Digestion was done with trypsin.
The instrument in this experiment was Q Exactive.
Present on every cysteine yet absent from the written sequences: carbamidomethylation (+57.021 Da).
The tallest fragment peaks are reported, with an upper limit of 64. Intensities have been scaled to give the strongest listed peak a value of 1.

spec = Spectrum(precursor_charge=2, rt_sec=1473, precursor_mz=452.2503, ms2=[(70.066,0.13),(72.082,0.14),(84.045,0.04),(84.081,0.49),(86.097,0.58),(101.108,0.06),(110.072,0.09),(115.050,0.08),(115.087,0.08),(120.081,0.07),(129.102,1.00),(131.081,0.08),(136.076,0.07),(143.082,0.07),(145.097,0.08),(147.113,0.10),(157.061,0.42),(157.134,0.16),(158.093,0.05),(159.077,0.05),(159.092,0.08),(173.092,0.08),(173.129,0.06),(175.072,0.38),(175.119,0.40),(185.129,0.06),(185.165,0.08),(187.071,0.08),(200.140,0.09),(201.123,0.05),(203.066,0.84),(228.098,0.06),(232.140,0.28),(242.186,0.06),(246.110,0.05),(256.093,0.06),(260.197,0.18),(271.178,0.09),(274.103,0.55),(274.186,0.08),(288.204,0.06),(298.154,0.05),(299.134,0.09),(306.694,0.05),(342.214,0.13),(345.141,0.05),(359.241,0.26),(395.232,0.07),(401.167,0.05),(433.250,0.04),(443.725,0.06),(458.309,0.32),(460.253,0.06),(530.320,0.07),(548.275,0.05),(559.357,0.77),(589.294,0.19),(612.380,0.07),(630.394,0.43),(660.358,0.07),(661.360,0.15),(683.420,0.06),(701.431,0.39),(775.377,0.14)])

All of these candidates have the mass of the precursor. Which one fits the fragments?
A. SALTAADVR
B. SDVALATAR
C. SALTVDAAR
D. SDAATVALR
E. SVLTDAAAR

The answer is SDAATVALR, option D.

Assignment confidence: very high, 99%
Annotated peaks: 72.082 = imm V, 86.097 = imm L/I, 115.087 = AA-CO internal, 143.082 = AA internal, 145.097 = AT-CO internal, 157.134 = AL-CO internal, 158.093 = y1-NH3, 159.077 = DA-CO internal, 173.092 = AT internal, 173.129 = TV-CO internal, 175.072 = a2, 175.119 = y1, 185.129 = AL internal, 187.071 = DA internal, 201.123 = TV internal, 203.066 = b2, 246.110 = a3, 256.093 = b3-H2O, 271.178 = y2-NH3, 274.103 = b3, 288.204 = y2, 306.694 = y6-H2O²⁺, 342.214 = y3-NH3, 345.141 = b4, 359.241 = y3, 458.309 = y4, 559.357 = y5, 612.380 = y6-H2O, 630.394 = y6, 683.420 = y7-H2O, 701.431 = y7